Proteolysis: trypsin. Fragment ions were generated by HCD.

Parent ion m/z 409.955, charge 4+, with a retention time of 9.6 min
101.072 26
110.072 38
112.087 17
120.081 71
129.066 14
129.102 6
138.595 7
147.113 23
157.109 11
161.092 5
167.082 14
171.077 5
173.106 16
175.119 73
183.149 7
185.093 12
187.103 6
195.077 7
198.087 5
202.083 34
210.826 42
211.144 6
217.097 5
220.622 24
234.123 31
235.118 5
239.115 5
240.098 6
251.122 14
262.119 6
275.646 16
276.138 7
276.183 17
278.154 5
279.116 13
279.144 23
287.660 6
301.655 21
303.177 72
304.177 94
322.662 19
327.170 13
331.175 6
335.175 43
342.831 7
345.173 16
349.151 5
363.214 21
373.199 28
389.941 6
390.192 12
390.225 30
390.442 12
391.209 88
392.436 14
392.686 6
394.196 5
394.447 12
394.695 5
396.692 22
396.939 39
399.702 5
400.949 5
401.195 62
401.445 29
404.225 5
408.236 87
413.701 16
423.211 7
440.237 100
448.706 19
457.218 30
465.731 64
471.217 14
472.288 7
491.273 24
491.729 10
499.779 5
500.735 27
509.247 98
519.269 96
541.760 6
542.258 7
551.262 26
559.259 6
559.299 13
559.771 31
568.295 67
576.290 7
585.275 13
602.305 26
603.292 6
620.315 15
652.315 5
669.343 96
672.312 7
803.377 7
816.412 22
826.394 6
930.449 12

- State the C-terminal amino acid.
  Arginine, i.e. R.

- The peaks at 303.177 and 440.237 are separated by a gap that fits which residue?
  Peak-to-peak difference 137.060; matches histidine (H), residue mass 137.059.

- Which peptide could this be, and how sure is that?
  RFSQTSNFTQHQR, 99%

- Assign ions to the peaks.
  101.072: imm Q; 110.072: imm H; 112.087: imm R-NH3; 120.081: imm F; 157.109: y1-H2O; 175.119: y1; 187.103: b3-H2O²⁺; 202.083: internal SN; 220.622: y3²⁺; 234.123: internal NF-CO; 262.119: internal NF; 276.138: y4-NH3²⁺; 276.183: a2; 301.655: b5-H2O²⁺; 303.177: y2; 304.177: b2; 335.175: y5²⁺; 345.173: b6-H2O²⁺; 349.151: internal SNF; 363.214: a3; 373.199: b3-H2O; 391.209: b3; 399.702: y6-H2O²⁺; 423.211: y3-NH3; 440.237: y3; 457.218: y7-NH3²⁺; 465.731: y7²⁺; 491.273: a4; 500.735: y8-NH3²⁺; 509.247: y8²⁺; 519.269: b4; 559.771: y9²⁺; 568.295: y4; 602.305: b5-H2O; 603.292: b5-NH3; 620.315: b5; 652.315: y5-NH3; 669.343: y5; 803.377: b7-H2O; 816.412: y6; 930.449: y7

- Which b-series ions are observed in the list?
  b2, b3, b4 and b5.

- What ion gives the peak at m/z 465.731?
  m/z 465.731 is identified as y7²⁺, representing the last 7 residues (NFTQHQR), charge 2+.

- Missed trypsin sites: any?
  Yes; the enzyme missed 1, after R1.

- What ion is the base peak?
  That's y3 at m/z 440.237, in other words the last 3 residues (HQR), charge 1+.